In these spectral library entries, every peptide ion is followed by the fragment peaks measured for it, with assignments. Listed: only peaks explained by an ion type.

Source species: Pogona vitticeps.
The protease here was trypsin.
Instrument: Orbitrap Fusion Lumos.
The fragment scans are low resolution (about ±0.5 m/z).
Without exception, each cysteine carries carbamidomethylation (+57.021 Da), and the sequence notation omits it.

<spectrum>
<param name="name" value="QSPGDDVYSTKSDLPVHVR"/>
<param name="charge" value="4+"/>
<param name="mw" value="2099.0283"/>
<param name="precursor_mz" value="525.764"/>
<peak_mz>304.5 360.8 411.4 510.5 517.0 521.7 582.3 583.5 597.0 607.5 619.8 629.4 681.6 701.4 720.5 738.6 894.7 922.6</peak_mz>
<RelativeIntensity>94 60 97 66 103 220 68 91 69 164 120 335 1000 82 59 60 95 79</RelativeIntensity>
<annotation>"y5++" "y6++" "y3" "y4" "b10-H2O++ or y9-H2O++" "precursor-H2O++++" "b6-H2O" "b6-NH3" "y16+++" "y5" "y11++" "y17+++" "b7-H2O or b13-H2O++" "y12++" "y6" "b14-H2O++" "y16++" "y8"</annotation>
</spectrum>
Posterior probability: 99%